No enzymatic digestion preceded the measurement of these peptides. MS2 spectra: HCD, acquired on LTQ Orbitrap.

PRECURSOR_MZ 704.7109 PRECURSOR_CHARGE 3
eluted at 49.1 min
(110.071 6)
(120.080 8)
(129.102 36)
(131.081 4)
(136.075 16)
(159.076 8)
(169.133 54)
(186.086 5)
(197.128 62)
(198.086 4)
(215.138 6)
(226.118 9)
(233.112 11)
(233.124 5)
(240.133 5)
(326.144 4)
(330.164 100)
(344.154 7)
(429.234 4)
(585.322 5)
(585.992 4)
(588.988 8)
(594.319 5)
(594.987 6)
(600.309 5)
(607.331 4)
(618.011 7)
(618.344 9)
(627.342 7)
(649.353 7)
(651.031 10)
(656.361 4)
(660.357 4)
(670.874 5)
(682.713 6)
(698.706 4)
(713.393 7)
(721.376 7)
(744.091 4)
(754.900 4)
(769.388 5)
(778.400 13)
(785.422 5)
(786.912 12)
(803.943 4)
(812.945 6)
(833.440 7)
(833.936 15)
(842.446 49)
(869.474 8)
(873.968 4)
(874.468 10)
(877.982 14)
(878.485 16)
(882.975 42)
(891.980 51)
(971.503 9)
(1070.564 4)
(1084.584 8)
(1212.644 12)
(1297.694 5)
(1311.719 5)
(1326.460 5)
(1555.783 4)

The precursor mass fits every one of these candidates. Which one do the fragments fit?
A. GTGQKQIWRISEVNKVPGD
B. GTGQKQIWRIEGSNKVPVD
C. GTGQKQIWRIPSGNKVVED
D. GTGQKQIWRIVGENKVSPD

Option B. The number of matched b and y ions is 5 for A, 15 for B, 5 for C and 5 for D.

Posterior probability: 99%
Identified fragments: a2 131.081, b2 159.076, internal VP-CO 169.133, internal GQ 186.086, internal VP 197.128, b3-H2O 198.086, y2 233.112, b4-H2O 326.144, y3 330.164, b4 344.154, y4 429.234, b6 600.309, y11++ 607.331, b11++ 649.353, parent-H2O+++ 698.706, b7 713.393, b13++ 721.376, b14-H2O++ 769.388, b14++ 778.400, b15-H2O++ 833.440, b15-NH3++ 833.936, b15++ 842.446, b16-H2O++ 882.975, b16++ 891.980, b11 1297.694, b14 1555.783